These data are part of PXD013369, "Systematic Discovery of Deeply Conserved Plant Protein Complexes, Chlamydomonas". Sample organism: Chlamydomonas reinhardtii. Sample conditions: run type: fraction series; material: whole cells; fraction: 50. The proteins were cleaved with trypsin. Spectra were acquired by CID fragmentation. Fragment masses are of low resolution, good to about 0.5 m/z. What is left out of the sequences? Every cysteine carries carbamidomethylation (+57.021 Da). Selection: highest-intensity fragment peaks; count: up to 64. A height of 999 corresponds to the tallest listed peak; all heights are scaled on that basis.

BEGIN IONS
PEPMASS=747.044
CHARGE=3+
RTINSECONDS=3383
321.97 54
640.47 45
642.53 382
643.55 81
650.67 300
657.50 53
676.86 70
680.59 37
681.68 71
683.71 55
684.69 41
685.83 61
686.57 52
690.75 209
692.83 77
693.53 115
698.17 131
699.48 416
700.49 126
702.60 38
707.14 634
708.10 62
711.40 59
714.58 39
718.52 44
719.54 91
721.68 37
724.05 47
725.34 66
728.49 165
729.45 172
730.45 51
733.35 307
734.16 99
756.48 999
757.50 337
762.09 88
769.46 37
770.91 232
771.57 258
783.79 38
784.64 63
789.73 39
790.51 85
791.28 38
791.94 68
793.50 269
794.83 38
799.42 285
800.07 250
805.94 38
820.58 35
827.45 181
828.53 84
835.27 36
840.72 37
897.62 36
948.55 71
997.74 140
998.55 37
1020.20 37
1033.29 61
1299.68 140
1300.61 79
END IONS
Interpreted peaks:
- 642.53: y6
- 699.48: y7
- 756.48: y8
- 827.45: y9
- 1020.20: y19 2+
- 1299.68: b11
- 650.67: b11 2+
- 707.14: b12 2+
- 770.91: b14 2+
- 799.42: b15 2+
- 997.74: b19 2+
- 1033.29: b20 2+
- 640.47: b6-H2O
- 698.17: b12-H2O 2+
- 762.09: b14-H2O 2+
- 790.51: b15-H2O 2+
- 729.45: a7
- 643.55: y6 isotope
- 700.49: y7 isotope
- 828.53: y9 isotope
- 1300.61: b11 isotope
Best match: SLWEAAVHFEELAGGPEAVAR, 0.99
Mods: none
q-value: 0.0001
Taxon: Chlamydomonas reinhardtii
Measured neutral mass: 2238.110 Da